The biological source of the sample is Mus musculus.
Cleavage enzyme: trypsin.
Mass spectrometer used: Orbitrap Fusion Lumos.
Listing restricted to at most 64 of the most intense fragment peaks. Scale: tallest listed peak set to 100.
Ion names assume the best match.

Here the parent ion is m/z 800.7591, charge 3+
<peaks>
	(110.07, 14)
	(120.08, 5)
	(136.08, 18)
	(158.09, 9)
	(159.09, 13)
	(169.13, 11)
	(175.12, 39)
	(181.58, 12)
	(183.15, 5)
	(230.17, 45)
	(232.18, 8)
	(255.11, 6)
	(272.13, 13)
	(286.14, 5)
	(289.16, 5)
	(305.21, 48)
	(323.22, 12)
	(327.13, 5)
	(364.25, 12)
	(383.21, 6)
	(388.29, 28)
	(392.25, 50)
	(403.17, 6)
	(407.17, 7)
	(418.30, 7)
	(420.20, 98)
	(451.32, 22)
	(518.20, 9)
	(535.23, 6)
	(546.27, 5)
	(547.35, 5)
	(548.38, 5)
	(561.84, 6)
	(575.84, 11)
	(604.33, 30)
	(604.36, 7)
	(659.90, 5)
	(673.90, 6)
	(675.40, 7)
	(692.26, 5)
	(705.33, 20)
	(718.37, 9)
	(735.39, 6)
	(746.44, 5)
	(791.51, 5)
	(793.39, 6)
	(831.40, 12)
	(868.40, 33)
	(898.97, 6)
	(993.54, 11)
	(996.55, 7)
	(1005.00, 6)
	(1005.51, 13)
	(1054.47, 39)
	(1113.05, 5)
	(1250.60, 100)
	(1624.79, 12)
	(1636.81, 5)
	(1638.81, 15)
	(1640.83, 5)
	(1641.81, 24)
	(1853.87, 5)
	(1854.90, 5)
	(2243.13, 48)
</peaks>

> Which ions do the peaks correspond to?
136.08 = imm. Y, 158.09 = y1-NH3, 159.09 = imm. W, 175.12 = y1, 272.13 = y2-NH3, 286.14 = GLD internal, 289.16 = y2, 305.21 = tag ion, 327.13 = PDN internal, 364.25 = a1, 383.21 = PVW internal, 392.25 = b1, 403.17 = y3-NH3, 407.17 = WYG internal, 420.20 = y3, 518.20 = y4-NH3, 535.23 = y4, 546.27 = PVWY internal, 547.35 = NK[TMTpro] internal, 575.84 = b5^2, 604.33 = b3, 673.90 = b7^2, 705.33 = y6, 718.37 = b4, 868.40 = y7, 898.97 = y12^2, 1005.00 = y14^2, 1005.51 = y14^2 13C, 1054.47 = y8, 1250.60 = y10

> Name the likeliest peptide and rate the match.
[TMTpro]-SPDNK[TMTpro]PVWYGLDMNR
Reliability: 99%
Other candidates: none found

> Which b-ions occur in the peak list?
b1, b3, b4, b5 and b7.